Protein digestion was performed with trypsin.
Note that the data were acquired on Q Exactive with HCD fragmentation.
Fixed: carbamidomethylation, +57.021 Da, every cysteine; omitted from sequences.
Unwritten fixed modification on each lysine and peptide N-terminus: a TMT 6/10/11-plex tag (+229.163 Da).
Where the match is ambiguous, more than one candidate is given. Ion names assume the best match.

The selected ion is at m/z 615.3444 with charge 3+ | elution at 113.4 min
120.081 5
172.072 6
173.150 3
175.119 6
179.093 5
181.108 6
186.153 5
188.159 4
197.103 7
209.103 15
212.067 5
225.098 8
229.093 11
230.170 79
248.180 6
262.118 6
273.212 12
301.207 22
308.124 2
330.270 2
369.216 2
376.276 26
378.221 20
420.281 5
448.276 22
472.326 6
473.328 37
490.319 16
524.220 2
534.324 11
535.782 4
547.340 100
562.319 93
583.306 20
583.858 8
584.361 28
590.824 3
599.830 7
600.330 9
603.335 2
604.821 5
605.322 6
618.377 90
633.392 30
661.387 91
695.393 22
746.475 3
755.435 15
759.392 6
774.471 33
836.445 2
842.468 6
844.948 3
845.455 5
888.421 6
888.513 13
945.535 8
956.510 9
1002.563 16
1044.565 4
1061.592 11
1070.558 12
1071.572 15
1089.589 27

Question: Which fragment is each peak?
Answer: y1 +K at 376.276, y2 +N at 490.319, y3 +G at 547.340, y4 +A at 618.377, y5 +H at 755.435, y5++ at 378.221, y6 +S at 842.468, y8 +GG at 956.510, y9 +N at 1070.558, y9++ at 535.782, b1 +A at 301.207, b2 +F at 448.276, b3 +N at 562.319, b4 +V at 661.387, b5 +I at 774.471, b6 +N at 888.513, b7 +G at 945.535, b8 +G at 1002.563, b9 +S at 1089.589, b9-H2O at 1071.572, b10-H2O++ at 604.821, a1 at 273.212, a2 at 420.281, a3 at 534.324, a4 at 633.392, a5 at 746.475, a9 at 1061.592, NG internal at 172.072, HA-CO internal at 181.108, SH-CO internal at 197.103, HA internal at 209.103, SH internal at 225.098, NGG internal at 229.093, FN internal at 262.118, imm(F) at 120.081, whole tag at 230.170, b10-H2O++ isotope at 605.322

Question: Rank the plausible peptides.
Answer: AFNVINGGSHAGNK - firm, 99%

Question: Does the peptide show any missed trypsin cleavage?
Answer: It has none.

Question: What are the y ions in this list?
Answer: y1, y2, y3, y4, y5, y6, y8 and y9.

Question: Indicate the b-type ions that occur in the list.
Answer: b1, b2, b3, b4, b5, b6, b7, b8 and b9.

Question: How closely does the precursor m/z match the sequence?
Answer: The m/z calculates to 615.3442, so the error is +0.4 ppm.